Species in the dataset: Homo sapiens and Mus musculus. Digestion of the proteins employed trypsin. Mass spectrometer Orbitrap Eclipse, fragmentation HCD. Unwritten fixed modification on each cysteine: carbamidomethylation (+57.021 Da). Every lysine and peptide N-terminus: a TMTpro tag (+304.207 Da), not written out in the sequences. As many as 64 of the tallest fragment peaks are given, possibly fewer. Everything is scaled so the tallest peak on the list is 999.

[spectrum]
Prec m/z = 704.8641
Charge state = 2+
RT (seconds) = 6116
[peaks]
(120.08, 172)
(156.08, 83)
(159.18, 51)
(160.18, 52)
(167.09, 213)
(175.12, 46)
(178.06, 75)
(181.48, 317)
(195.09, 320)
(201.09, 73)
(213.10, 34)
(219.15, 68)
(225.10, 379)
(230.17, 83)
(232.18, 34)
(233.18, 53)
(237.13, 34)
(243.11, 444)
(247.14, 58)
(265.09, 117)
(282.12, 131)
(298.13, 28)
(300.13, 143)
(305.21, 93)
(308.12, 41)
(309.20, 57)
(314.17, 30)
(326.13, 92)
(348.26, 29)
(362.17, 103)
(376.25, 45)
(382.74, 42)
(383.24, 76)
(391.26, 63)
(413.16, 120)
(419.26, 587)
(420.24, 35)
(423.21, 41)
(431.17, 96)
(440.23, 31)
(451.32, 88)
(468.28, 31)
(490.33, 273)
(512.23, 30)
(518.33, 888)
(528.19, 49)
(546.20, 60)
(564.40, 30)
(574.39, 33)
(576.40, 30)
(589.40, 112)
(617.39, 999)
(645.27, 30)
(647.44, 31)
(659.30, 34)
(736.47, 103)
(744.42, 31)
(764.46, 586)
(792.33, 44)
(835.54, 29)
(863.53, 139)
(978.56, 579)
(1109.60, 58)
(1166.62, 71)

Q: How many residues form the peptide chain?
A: Residue count: 10.

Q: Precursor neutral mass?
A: That works out to 1407.714 Da: (m/z − 1.00728) × 2.

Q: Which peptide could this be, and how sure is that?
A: NVVFVDMGHS, firm

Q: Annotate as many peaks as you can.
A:
- imm(F), 120.08
- GH-CO internal, 167.09
- GH internal, 195.09
- VF-CO internal, 219.15
- y2-H2O+, 225.10
- y2+, 243.11
- VF internal, 247.14
- y3-H2O+, 282.12
- y3+, 300.13
- cleaved tag, 305.21
- MGH internal, 326.13
- FVD internal, 362.17
- a1+, 391.26
- y4-H2O+, 413.16
- b1+, 419.26
- y4+, 431.17
- a2+, 490.33
- b2+, 518.33
- y5-H2O+, 528.19
- y5+, 546.20
- a3+, 589.40
- b3+, 617.39
- y6+, 645.27
- a4+, 736.47
- b4+, 764.46
- y7+, 792.33
- a5+, 835.54
- b5+, 863.53
- b6+, 978.56
- b7+, 1109.60
- b8+, 1166.62

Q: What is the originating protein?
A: Heat shock 70 kDa protein 4 (HSPA4, P34932, Homo sapiens), residues 197 to 206 (shared; other genes: 1).

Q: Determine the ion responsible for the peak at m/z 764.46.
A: The ion observed at m/z 764.46 is b4+. It represents the first 4 residues (NVVF), charge 1+.

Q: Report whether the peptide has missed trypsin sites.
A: No missed sites.

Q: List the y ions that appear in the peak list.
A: y2, y3, y4, y5, y6 and y7.